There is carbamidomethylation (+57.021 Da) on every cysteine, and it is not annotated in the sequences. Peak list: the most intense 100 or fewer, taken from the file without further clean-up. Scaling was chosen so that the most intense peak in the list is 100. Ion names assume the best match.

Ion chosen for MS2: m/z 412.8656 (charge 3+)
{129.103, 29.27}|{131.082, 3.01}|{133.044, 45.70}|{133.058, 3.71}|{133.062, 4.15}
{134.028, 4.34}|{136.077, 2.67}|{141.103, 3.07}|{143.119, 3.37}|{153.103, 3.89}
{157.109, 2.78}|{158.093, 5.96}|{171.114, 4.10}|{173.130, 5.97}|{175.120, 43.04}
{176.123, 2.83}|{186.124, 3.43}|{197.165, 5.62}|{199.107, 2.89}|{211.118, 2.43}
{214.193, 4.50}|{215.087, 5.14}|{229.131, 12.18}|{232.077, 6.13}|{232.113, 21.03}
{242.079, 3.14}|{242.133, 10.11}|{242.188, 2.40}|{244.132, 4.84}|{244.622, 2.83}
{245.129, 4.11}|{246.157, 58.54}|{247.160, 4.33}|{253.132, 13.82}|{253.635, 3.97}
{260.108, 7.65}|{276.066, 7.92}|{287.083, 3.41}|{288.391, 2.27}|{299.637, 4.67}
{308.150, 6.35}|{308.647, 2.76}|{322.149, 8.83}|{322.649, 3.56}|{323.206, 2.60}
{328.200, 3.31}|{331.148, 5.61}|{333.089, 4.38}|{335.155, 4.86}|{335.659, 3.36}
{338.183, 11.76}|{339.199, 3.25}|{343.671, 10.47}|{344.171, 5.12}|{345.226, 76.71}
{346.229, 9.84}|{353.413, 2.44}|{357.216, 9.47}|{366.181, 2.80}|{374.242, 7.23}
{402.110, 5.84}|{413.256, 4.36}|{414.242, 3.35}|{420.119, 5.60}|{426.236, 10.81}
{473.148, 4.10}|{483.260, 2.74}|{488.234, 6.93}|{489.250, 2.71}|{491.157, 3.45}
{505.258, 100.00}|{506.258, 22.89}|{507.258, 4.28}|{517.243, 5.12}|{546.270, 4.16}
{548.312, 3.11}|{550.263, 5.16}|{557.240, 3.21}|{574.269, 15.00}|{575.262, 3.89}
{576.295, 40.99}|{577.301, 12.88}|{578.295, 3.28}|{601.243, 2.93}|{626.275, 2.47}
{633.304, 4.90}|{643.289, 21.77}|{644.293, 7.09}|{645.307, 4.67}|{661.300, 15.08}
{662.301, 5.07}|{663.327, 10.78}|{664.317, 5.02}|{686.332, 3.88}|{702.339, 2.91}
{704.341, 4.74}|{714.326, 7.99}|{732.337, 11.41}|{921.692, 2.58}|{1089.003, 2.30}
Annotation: {"133.04": "immonium C(cam)", "143.12": "int. VA-CO", "157.11": "y1-H2O", "158.09": "y1-NH3", "171.11": "int. VA", "175.12": "y1", "176.12": "y1 isotope", "214.19": "a2", "229.13": "y2-NH3", "232.08": "int. AC", "232.11": "int. CV-CO", "242.19": "b2", "244.62": "y4-NH3(2+)", "246.16": "y2", "247.16": "y2 isotope", "253.13": "y4(2+)", "253.64": "y4(2+) isotope", "260.11": "int. CV", "276.07": "int. DC", "322.15": "b6-H2O(2+)", "322.65": "b6-H2O(2+) isotope", "328.20": "y3-NH3", "331.15": "int. ACV", "333.09": "int. DCG", "345.23": "y3", "346.23": "y3 isotope", "357.22": "b3", "420.12": "int. DCGS", "488.23": "y4-NH3", "489.25": "a4", "505.26": "y4", "506.26": "y4 isotope", "507.26": "y4 2nd isotope", "517.24": "b4", "546.27": "a5", "557.24": "b5-NH3", "574.27": "b5", "576.30": "y5", "577.30": "y5 isotope", "633.30": "a6", "643.29": "b6-H2O", "644.29": "b6-H2O isotope", "661.30": "b6", "662.30": "b6 isotope", "663.33": "y6", "702.34": "y7-H2O", "704.34": "a7", "714.33": "b7-H2O", "732.34": "b7"}
Candidate: KIDCGSACVAR
Match confidence: 99%
PTMs: only the fixed ones | Chemical formula: C48H85N17O17S2 | Precursor error: -0.1 ppm | Explained intensity: 73% | Order not shown by the fragments: K1-I2

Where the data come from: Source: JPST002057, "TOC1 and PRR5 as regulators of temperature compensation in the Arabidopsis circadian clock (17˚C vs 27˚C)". The sample material stems from Arabidopsis thaliana. The peptides come from proteins digested with trypsin. MS instrument: Orbitrap Exploris 480 | fragmentation: HCD.